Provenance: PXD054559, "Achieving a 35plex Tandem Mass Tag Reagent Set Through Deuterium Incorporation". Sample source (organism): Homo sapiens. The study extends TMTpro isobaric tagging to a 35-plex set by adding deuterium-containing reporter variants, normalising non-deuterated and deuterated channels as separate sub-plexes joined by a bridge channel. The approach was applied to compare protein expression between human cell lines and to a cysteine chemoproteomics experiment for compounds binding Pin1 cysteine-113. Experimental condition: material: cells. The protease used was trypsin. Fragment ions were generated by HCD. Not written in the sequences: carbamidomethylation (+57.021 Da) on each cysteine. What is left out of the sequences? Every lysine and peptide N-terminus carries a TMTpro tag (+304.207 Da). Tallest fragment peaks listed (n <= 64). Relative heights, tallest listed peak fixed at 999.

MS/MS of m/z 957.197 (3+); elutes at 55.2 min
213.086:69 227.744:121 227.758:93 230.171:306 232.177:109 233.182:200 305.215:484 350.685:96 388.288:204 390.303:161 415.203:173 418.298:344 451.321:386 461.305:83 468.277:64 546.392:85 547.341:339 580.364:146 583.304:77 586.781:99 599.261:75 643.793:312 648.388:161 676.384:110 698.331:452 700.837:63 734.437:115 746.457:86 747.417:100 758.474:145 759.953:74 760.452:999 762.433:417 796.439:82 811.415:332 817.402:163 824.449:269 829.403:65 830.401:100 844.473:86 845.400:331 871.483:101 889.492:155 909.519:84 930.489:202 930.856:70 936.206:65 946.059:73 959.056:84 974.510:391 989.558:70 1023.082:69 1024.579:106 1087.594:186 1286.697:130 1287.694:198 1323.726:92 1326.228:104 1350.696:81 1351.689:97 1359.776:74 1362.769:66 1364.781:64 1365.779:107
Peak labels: 451.321 is y1, 580.364 is y2, 824.449 is y4, 1350.696 is y9, 418.298 is b1, 547.341 is b2, 648.388 is b3, 762.433 is b4, 974.510 is b6, 1087.594 is b7, 760.452 is b8²⁺, 909.519 is b11²⁺, 959.056 is b12²⁺, 889.492 is y5-CH4SO, 1286.697 is y9-CH4SO, 390.303 is a1, 734.437 is a4, 758.474 is int. PDIK, 305.215 is intact tag, 1287.694 is y9-CH4SO+i, 1351.689 is y9+i
Match: LETNPDIKPSNVEPM[Oxidation]EK, 99%
Modified residues: oxidation on M15; Elemental formula: C107[13C]21H212N24[15N]6O40S; Monoisotopic mass: 2868.5724 Da; Share of listed intensity explained: 50%; Taxon: Homo sapiens; Order not shown by the fragments: P5-D6, P9-N11, P14-M15